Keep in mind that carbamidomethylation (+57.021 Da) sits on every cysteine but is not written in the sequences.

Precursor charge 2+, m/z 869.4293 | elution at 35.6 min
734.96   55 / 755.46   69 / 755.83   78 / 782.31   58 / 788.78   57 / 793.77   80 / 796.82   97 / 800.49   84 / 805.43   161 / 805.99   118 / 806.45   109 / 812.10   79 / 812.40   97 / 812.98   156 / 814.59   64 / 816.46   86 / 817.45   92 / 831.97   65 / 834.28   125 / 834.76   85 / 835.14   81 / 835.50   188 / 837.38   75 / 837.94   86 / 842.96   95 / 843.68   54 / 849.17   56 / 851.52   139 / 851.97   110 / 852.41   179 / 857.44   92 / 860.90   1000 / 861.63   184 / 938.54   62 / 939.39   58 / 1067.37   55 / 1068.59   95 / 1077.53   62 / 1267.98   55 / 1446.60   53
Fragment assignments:
938.54,y7+
1067.37,y8+
800.49,b8+
782.31,b8-H2O+
1446.60,b13-NH3+
860.90,parent-H2O++
Putative peptide: EAAEAAKEFEKQMQK
P(correct): 60%
Other contenders: anything else, probability 40%
Precursor neutral mass: 1736.844 Da

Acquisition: Source organism: Arabidopsis thaliana. Recorded for this sample: strain: Col-0; material: seedlings; time: 12 days growth; extract: Strep-Tactin affinity purification of TST-AGO1 complexes. Digestion enzyme: trypsin. Instrument: Orbitrap Fusion (fragmentation by CID). Fragment masses are of low resolution, good to about 0.5 m/z.